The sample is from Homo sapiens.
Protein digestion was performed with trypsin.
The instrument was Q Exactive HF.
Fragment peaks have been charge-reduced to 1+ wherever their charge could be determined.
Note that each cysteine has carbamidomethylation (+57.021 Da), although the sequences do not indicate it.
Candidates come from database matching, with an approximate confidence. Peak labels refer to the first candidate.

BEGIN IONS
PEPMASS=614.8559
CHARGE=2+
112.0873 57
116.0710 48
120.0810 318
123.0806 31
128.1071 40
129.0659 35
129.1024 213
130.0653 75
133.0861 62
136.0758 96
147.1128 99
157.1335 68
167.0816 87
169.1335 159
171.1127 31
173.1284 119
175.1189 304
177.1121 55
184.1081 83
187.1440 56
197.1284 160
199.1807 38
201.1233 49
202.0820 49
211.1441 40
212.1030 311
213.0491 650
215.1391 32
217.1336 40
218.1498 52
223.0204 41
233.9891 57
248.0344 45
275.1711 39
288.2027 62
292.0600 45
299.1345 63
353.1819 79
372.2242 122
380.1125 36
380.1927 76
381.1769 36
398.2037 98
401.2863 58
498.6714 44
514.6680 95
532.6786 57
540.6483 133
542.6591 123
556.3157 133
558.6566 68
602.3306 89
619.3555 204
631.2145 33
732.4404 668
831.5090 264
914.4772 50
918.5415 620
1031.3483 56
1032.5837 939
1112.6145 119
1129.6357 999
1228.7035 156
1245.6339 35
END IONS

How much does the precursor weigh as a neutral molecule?
Neutral mass: 1227.697 Da; formula: (m/z − 1.00728) × 2.

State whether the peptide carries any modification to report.
Yes - dioxidation on W7.

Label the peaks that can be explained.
[(175.1189, "y1+ +R"), (288.2027, "y2+ +L"), (401.2863, "y3+ +L"), (619.3555, "y4+ +W[Dioxidation]"), (732.4404, "y5+ +L"), (831.5090, "y6+ +V"), (918.5415, "y7+ +S"), (1032.5837, "y8+ +N"), (1129.6357, "y9+ +P"), (197.1284, "b2+ +VP"), (398.2037, "b4+ +NS"), (602.3306, "y4-NH3+"), (1112.6145, "y9-NH3+"), (556.3157, "y9-H2O++"), (380.1927, "b4-H2O+"), (381.1769, "b4-NH3+"), (169.1335, "a2+"), (1228.7035, "parent+"), (184.1081, "int. PN-CO"), (202.0820, "int. NS"), (212.1030, "int. PN"), (299.1345, "int. PNS"), (112.0873, "immonium R-NH3")]

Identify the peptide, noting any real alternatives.
VPNSVLW[Dioxidation]LLR [90%]

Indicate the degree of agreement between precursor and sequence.
Calculated m/z 614.8561 implies an error of -0.3 ppm.

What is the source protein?
UDP-N-acetylglucosamine--peptide N-acetylglucosaminyltransferase 110 kDa subunit (OGT, O15294), residues 868 to 877.